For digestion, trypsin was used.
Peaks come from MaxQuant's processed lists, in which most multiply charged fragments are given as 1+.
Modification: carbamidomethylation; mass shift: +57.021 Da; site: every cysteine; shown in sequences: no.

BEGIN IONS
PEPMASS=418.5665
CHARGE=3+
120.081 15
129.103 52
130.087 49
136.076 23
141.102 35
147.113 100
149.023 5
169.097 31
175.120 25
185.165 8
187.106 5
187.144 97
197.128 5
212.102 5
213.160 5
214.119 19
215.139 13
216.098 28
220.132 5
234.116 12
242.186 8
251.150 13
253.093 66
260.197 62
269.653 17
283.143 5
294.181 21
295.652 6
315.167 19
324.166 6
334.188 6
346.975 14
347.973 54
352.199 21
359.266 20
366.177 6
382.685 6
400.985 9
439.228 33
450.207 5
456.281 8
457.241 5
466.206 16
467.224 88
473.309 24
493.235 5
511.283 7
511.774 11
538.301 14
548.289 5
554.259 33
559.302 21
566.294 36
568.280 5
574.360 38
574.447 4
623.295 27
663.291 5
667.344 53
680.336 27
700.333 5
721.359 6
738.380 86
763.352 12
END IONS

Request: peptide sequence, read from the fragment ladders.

In neutral form, the 3+ precursor at m/z 418.5665 has a mass of 1252.678 Da.

From a start of water plus a proton (19.018), the y ions read from the C-terminal end:
y1 147.113: +128.095 = K
y2 260.197: +113.084 = L/I
y3 359.266: +99.069 = V
y4 473.309: +114.043 = N
y5 574.360: +101.051 = T
The gap from the last y ion to the whole peptide (MH+) is 679.32, which corresponds to unidentified residues

In the b series, reading runs from the N-terminus and begins at a proton (1.007):
b2 215.139: +214.132 = a gap that may be L/I + T (this step gives no order)
b3 352.199: +137.060 = H
b4 467.224: +115.025 = D
b5 566.294: +99.070 = V
b6 680.336: +114.042 = N

These steps get as far as [214.132 Da]HDVNTNVLK, leaving the gaps open. L stands for leucine or isoleucine, which have the same mass.

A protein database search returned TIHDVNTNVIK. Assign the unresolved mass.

214.132: TI, 214.132 by calculation
The whole peptide comes to 1252.678 Da, against 1252.678 measured.

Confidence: 0.99
What each peak is: y1 at 147.113, y2 at 260.197, y3 at 359.266, y4 at 473.309, y5 at 574.360, b2 at 215.139, b3 at 352.199, b4 at 467.224, b4 2+ at 234.116, b5 at 566.294, b6 at 680.336, y1-H2O at 129.103, y1-NH3 at 130.087, y2-H2O at 242.186, y4-NH3 at 456.281, b2-H2O at 197.128, b3-H2O at 334.188, b5-H2O at 548.289, b7-NH3 2+ at 382.685, a2 at 187.144, a4 at 439.228, a5 at 538.301, internal VI-CO at 185.165, internal VI at 213.160, internal VN at 214.119, internal NT at 216.098, internal IH at 251.150, internal HD at 253.093, internal VNT at 315.167, internal IHD at 366.177, internal HDVN at 466.206